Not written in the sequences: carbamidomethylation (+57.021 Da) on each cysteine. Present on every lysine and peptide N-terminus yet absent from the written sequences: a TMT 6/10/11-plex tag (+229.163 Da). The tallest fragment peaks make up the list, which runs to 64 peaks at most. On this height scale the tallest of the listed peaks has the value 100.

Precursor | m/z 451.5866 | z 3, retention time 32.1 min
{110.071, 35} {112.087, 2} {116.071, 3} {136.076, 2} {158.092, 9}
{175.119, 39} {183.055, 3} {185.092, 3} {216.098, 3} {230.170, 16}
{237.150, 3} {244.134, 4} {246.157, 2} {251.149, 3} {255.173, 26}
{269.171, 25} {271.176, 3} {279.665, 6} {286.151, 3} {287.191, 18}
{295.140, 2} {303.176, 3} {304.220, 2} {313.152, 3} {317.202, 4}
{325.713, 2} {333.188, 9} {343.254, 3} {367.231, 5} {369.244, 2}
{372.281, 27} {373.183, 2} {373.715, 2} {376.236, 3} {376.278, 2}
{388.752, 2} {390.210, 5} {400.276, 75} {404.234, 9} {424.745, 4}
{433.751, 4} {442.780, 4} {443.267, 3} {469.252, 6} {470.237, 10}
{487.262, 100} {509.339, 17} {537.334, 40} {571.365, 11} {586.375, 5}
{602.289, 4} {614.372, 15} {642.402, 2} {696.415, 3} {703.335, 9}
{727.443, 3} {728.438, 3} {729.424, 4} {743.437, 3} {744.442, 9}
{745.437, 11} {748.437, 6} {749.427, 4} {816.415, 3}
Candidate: GLHLTDPSQR
Confidence: firm
Close rivals: none found
Calculated mass: 1351.7411 Da; Mass error: -2.3 ppm; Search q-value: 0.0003; Precursor neutral mass: 1351.738 Da; Termini: one end was not made by the enzyme; Residues whose order the peaks leave open: none
Fragment matches: {"y1": 175.12, "y2": 303.18, "y3": 390.21, "y4": 487.26, "y4++": 244.13, "y5": 602.29, "y6": 703.34, "y7": 816.42, "b1": 287.19, "b2": 400.28, "b3": 537.33, "b3++": 269.17, "b4++": 325.71, "b5++": 376.24, "b6++": 433.75, "y1-NH3": 158.09, "y2-NH3": 286.15, "y3-NH3": 373.18, "y4-H2O": 469.25, "y4-NH3": 470.24, "b5-H2O++": 367.23, "b6-H2O++": 424.75, "a2": 372.28, "a3": 509.34, "int. PS": 185.09, "int. SQ": 216.10, "int. LH": 251.15, "int. PSQ-H2O": 295.14, "int. PSQ": 313.15, "imm H": 110.07, "imm R-NH3": 112.09, "whole tag": 230.17}

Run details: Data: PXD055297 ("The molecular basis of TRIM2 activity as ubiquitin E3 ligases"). The study covers Homo sapiens and Mus musculus. Sample details: method: TMT isobaric labelling, high pH reversed-phase fractionation, nanoLC-MS/MS DDA; fraction: fraction 10. The digest was prepared with trypsin. Acquired with HCD fragmentation.